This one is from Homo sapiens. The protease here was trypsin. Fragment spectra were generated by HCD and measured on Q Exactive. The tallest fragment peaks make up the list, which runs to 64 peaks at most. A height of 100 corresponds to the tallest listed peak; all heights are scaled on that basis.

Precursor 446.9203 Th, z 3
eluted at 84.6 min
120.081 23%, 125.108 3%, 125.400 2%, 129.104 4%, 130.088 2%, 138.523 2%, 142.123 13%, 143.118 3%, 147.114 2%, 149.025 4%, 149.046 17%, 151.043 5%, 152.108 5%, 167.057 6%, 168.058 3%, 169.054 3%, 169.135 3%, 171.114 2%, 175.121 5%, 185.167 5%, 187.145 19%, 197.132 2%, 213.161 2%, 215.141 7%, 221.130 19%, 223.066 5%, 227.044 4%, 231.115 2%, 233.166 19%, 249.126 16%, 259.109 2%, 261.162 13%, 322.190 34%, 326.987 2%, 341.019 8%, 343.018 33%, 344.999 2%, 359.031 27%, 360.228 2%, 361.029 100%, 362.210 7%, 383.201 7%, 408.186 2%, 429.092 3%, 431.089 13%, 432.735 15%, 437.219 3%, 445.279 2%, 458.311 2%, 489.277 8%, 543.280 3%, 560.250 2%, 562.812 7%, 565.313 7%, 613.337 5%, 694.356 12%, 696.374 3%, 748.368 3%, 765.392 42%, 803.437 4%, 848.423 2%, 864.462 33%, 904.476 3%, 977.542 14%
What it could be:
1. LTFLVAQ[Deamidated]KDFR, probability 99%
Elemental formula: C63H99N15O17
Calculated mass: 1337.7343 Da
Explained intensity: 53%
Bond coverage: 10 of 10
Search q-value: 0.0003
Protein match: Acetyl-CoA carboxylase 1 (ACACA, Q13085)
Marked peaks: 175.12 = y1, 322.19 = y2, 437.22 = y3, 565.31 = y4, 694.36 = y5, 765.39 = y6, 383.20 = y6^2, 864.46 = y7, 432.74 = y7^2, 977.54 = y8, 489.28 = y8^2, 562.81 = y9^2, 613.34 = y10^2, 215.14 = b2, 362.21 = b3, 748.37 = y6-NH3, 197.13 = b2-H2O, 187.15 = a2, 143.12 = int. VA-CO, 171.11 = int. VA, 185.17 = int. LV-CO, 213.16 = int. LV, 221.13 = int. TF-CO, 231.12 = int. TF-H2O, 233.17 = int. FL-CO, 249.13 = int. TF, 261.16 = int. FL, 360.23 = int. FLV, 120.08 = imm(F)